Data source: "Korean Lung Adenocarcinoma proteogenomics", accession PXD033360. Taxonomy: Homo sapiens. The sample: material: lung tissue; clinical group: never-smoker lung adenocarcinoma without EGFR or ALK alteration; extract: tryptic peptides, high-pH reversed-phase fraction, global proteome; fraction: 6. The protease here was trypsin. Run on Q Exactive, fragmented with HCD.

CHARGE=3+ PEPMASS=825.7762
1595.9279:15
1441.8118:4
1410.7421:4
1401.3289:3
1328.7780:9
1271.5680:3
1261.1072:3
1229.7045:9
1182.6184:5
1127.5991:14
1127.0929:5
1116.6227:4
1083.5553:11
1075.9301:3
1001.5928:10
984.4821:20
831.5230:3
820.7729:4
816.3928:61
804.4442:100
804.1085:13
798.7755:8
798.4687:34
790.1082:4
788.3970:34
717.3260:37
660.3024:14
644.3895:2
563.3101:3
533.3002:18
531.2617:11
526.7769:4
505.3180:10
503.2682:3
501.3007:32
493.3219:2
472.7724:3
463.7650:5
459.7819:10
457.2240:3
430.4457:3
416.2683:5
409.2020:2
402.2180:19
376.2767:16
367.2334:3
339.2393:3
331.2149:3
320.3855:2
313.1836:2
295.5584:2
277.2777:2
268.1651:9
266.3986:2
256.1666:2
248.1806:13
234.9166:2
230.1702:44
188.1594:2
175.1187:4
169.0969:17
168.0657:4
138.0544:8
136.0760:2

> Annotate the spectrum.
376.28 y1 +K(+229.16) | 505.32 y2 +E | 331.21 y3^2+ +R | 831.52 y5 +GL | 416.27 y5^2+ | 459.78 y6^2+ +S | 533.30 y7^2+ +M(+15.99) | 402.22 b2 +(+229.16)-GD | 531.26 b3 +E | 660.30 b4 +E | 717.33 b5 +G | 816.39 b6 +V | 984.48 b8 +PA | 1083.56 b9 +V | 1182.62 b10 +V | 1410.74 b12 +ID | 644.39 y3-17 | 1001.59 y7-64 | 501.30 y7-64^2+ | 1116.62 y8-64 | 1229.70 y9-64 | 1328.78 y10-64 | 1595.93 y13-64 | 503.27 a3 | 788.40 a6 | 804.44 prec-64^3+ | 268.17 VPA internal | 367.23 VPAV internal | 230.17 intact tag

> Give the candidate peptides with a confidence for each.
(+229.16)-GDEEGVPAVVIDM(+15.99)SGLREK(+229.16) (99%)

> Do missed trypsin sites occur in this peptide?
1, C-terminal to R17.

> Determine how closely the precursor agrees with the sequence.
The calculated m/z equals 825.7770; accordingly, the error equals -1.0 ppm.

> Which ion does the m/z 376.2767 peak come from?
Identity of m/z 376.2767: y1 - the last residue (K), charge 1+.

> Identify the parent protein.
Plastin-2 (LCP1, P13796), residues 310 to 328.